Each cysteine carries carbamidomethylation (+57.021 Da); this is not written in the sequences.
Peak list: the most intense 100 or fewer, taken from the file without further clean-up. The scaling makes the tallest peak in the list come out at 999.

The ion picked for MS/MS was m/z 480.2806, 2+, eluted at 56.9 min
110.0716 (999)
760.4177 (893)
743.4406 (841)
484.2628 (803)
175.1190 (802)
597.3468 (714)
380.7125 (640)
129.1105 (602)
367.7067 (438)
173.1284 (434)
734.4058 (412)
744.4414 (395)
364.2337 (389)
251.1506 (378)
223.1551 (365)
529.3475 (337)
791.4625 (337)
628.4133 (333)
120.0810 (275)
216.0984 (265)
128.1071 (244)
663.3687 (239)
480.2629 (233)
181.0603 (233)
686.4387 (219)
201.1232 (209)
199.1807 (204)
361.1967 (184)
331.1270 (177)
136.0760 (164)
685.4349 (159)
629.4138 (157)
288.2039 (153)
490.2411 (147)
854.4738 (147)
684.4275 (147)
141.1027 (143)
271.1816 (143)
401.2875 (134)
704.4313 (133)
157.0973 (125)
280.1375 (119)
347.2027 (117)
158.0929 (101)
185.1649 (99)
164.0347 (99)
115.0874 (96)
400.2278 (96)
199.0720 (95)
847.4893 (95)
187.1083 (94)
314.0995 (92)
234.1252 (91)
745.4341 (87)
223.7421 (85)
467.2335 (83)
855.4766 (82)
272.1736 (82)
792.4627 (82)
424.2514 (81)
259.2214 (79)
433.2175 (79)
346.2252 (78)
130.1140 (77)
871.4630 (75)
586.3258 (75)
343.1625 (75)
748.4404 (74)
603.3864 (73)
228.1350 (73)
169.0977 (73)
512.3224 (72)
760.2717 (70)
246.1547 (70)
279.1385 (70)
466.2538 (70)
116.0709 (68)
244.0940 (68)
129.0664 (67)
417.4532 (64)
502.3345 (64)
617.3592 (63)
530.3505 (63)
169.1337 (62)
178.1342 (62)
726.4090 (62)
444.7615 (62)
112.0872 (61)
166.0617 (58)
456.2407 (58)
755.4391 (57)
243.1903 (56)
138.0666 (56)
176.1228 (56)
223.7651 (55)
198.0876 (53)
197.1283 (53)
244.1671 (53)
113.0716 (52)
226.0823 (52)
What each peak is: 175.1190 -> y1 | 288.2039 -> y2 | 502.3345 -> y4 | 603.3864 -> y5 | 704.4313 -> y6 | 791.4625 -> y7 | 444.7615 -> y8²⁺ | 169.0977 -> b2 | 158.0929 -> y1-NH3 | 141.1027 -> a2 | 228.1350 -> a3 | 112.0872 -> immonium R-NH3 | 176.1228 -> y1 iso1 | 792.4627 -> y7 iso1
Top candidate: APSTTLTLR (90%)
Modified residues: none | Formula: C41H74N12O14 | Mass error: +2.0 ppm | Share of listed intensity explained: 12% | Cleavages seen: 7 of 8 | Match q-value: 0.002 | Measured neutral mass: 958.547 Da

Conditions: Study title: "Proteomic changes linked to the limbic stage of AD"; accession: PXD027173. Species sampled: Homo sapiens. Sample details: material: brain tissue, entorhinal cortex; clinical group: Alzheimer's disease (Braak stage III-IV); extract: NAS-d3 chemical acetylation, unenriched peptides (global proteome and acetylome). The enzyme used for digestion was trypsin. MS instrument: Q Exactive HF | fragmentation: HCD.